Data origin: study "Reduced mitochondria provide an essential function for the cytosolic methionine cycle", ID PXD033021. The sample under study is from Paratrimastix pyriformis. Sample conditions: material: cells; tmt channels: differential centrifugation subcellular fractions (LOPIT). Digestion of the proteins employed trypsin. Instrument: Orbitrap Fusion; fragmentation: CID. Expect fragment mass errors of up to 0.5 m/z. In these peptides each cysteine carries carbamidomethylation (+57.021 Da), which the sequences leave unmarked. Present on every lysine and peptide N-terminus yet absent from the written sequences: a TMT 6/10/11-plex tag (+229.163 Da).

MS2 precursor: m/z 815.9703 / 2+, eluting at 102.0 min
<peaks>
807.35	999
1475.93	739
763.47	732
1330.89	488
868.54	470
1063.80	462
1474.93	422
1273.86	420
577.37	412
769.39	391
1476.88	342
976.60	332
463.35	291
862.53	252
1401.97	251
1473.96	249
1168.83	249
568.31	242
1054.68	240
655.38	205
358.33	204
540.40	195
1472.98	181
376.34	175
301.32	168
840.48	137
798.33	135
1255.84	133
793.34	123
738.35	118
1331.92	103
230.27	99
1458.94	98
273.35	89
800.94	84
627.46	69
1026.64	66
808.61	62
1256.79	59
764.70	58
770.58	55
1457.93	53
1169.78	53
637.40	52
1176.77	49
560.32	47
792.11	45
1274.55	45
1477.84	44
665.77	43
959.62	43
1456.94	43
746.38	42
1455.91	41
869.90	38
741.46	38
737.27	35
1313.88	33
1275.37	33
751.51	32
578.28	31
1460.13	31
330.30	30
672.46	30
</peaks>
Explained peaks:
  376.34 y1
  463.35 y2
  577.37 y3
  763.47 y4
  862.53 y5
  976.60 y6
  1063.80 y7
  1176.77 y8
  1273.86 y9
  1330.89 y10
  301.32 b1
  358.33 b2
  568.31 b4
  655.38 b5
  769.39 b6
  868.54 b7
  1054.68 b8
  1168.83 b9
  560.32 y3-NH3
  746.38 y4-NH3
  959.62 y6-NH3
  1313.88 y10-NH3
  751.51 b6-H2O
  273.35 a1
  330.30 a2
  540.40 a4
  627.46 a5
  741.46 a6
  1026.64 a8
  1255.84 b10 or y9-H2O
  807.35 p-H2O++
  578.28 y3 iso1
  770.58 b6 iso1
  1169.78 b9 iso1
  1331.92 y10 iso1
Shortlist:
  AGPLSNVWNSK (confidence 99%)
Chemical formula: C68[13C]8H121N17[15N]2O20 | Share of listed intensity explained: 68% | Cleavages seen: 10 of 10 | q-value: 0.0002 | From protein: dihydropyrimidine dehydrogenase (NADP(+)) (PAPYR_2780, A0ABQ8UP25) | Location: 291-301 | Measured neutral mass: 1629.926 Da | Order not fixed by the main ion series: none